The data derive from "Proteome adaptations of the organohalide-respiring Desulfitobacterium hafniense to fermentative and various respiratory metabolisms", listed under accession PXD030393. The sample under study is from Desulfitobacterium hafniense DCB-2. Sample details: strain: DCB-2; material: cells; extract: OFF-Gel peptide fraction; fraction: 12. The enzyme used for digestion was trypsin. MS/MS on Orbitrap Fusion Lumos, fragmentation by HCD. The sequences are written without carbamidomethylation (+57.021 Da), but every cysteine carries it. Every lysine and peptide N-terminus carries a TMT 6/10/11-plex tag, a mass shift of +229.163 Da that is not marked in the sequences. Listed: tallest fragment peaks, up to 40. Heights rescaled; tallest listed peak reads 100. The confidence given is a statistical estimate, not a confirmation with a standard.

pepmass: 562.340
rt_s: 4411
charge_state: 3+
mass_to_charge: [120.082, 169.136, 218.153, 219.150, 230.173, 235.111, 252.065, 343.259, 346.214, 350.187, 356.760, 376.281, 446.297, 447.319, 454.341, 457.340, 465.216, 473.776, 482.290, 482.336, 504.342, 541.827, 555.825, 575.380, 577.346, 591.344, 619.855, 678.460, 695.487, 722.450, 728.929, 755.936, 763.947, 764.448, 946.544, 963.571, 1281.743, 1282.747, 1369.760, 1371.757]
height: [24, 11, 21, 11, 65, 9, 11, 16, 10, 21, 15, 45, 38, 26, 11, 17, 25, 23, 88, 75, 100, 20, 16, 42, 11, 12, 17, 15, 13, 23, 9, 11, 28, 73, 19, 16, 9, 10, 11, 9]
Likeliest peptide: LRPVH(ox)DFAGAK
Estimated probability: 0.75
Next best: other, 0.25
Neutral mass: 1683.998 Da
Fragment annotation: Imm-F at 120.08, cleaved tag at 230.17, b1 at 343.26, int PVH(ox) at 350.19, y1 at 376.28, y2 at 447.32, int PVH(ox)D at 465.22, b6-NH3(2+) at 473.78, b6(2+) at 482.29, b2-NH3 at 482.34, y3 at 504.34, b7(2+) at 555.83, y4 at 575.38, b8(2+) at 591.34, b9(2+) at 619.86, b4-NH3 at 678.46, b4 at 695.49, y5 at 722.45, b6-NH3 at 946.54, b6 at 963.57